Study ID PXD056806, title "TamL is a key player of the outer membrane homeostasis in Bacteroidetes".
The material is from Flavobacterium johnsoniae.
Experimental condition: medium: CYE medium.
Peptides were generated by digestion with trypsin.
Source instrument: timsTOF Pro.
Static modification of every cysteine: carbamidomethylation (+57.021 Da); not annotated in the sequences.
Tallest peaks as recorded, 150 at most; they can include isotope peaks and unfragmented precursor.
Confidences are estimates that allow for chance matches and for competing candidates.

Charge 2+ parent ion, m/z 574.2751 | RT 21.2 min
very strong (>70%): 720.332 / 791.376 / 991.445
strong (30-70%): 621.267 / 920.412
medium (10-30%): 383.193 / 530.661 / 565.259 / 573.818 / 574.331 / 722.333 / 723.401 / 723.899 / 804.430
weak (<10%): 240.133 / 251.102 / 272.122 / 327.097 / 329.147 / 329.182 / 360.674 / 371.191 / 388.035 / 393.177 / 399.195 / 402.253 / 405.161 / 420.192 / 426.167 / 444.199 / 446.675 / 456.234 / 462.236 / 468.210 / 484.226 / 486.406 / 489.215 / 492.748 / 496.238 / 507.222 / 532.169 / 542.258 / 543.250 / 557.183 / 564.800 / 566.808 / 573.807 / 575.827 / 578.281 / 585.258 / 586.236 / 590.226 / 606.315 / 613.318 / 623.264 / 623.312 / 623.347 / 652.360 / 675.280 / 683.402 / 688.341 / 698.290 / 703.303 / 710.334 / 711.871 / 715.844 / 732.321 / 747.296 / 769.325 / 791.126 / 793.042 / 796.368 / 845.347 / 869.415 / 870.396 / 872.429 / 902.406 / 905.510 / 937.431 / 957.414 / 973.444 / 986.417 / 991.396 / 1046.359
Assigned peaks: y3 = 393.177, y4 = 507.222, y5 = 621.267, y6 = 720.332, y6 2+ = 360.674, y7 = 791.376, y8 = 920.412, y9 = 991.445, y9 2+ = 496.238, b9 = 870.396, y4-H2O = 489.215, y6-NH3 = 703.303, y8-H2O = 902.406, y9-H2O = 973.444, b7-H2O = 623.312, p-H2O 2+ = 565.259, internal-AEA = 272.122, internal-VAEA = 371.191
Matches:
* GVAEAVNNDMK	confident
PTMs: none | Molecular formula: C46H78N14O18S | Calculated mass: 1146.5339 Da | Precursor error: +1.5 ppm | Explained intensity: 50% | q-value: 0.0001 | Protein: ATP synthase subunit delta (atpH, A5FL33) | Measured neutral mass: 1146.536 Da